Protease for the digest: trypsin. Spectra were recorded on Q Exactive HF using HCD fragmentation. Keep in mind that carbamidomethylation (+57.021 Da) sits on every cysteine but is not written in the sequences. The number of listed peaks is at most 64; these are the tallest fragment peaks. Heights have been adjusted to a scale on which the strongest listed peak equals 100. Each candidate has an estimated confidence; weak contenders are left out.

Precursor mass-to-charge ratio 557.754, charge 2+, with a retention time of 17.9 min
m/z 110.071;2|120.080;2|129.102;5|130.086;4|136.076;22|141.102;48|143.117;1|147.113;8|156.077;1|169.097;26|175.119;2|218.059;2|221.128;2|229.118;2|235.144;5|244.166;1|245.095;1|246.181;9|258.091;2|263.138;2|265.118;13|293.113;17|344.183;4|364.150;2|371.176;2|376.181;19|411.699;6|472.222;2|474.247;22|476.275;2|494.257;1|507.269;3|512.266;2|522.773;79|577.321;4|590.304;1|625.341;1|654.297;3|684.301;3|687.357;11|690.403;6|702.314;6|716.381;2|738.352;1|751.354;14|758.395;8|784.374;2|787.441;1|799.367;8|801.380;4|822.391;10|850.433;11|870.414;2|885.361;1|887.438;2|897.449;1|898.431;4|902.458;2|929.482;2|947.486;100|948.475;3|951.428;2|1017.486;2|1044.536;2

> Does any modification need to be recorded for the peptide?
Yes - oxidation on M5.

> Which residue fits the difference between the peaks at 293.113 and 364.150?
The two peaks differ by 71.037; this matches alanine (A), residue mass 71.037.

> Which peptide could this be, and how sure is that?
{"YEAPM(+15.99)FNAR": 0.99}

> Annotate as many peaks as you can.
175.119	y1
507.269	y4
654.297	y5
751.354	y6
376.181	y6^2
822.391	y7
411.699	y7^2
951.428	y8
293.113	b2
364.150	b3
590.304	y5-CH4SO
687.357	y6-CH4SO
344.183	y6-CH4SO^2
758.395	y7-CH4SO
887.438	y8-CH4SO
265.118	a2
120.080	F immonium
136.076	Y immonium

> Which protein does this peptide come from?
NADH-ubiquinone oxidoreductase 75 kDa subunit, mitochondrial (ndufs1, A0A8D3AQ21), residues 464 to 472; number of other genes with the same peptide: 2.

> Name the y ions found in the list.
y1, y4, y5, y6, y7 and y8.

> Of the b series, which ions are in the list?
b2 and b3.